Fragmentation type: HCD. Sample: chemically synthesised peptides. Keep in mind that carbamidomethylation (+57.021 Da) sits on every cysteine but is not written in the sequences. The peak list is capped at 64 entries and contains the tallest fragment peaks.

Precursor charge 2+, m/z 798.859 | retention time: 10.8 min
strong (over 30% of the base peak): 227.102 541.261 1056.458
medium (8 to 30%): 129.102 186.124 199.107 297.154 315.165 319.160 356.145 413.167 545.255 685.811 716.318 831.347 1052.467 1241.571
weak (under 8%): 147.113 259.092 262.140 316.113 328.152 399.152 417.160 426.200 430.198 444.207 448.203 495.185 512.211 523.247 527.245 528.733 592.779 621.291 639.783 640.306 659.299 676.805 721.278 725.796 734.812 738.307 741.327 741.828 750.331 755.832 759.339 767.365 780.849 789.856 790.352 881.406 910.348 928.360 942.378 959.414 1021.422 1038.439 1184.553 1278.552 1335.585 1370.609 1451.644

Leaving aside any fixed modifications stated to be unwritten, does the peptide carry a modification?
No, none.

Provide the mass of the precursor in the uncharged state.
It is 1595.703 Da, since (m/z − 1.00728) × 2 gives that value.

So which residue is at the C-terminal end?
K (lysine).

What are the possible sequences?
PEEGKPQDGNPEGDK
Estimated confidence: very strong, 99%

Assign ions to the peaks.
129.102 is y1-H2O, 147.113 is y1, 186.124 is int GK, 199.107 is a2, 227.102 is b2, 259.092 is int EE, 262.140 is y2, 297.154 is int EGK-H2O, 315.165 is int EGK, 316.113 is int EEG, 319.160 is y3, 328.152 is a3, 356.145 is b3, 399.152 is int PEGD, 413.167 is b4, 430.198 is y4-H2O, 444.207 is int EEGK, 448.203 is y4, 512.211 is int PQDGN, 523.247 is b5-H2O, 527.245 is y5-H2O, 528.733 is y10^2, 541.261 is b5, 545.255 is y5, 592.779 is y11^2, 621.291 is y12^2, 639.783 is b12^2, 659.299 is y6, 676.805 is y13-H2O^2, 685.811 is y13^2, 716.318 is y7, 741.327 is y14-H2O^2, 741.828 is y14-NH3^2, 750.331 is y14^2, 789.856 is precursor-H2O^2, 790.352 is precursor-NH3^2, 831.347 is y8, 881.406 is b8, 942.378 is y9-NH3, 959.414 is y9, 1038.439 is y10-H2O, 1052.467 is b10, 1056.458 is y10, 1184.553 is y11, 1241.571 is y12, 1278.552 is b12, 1335.585 is b13, 1370.609 is y13

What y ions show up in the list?
y1, y2, y3, y4, y5, y6, y7, y8, y9, y10, y11, y12, y13 and y14.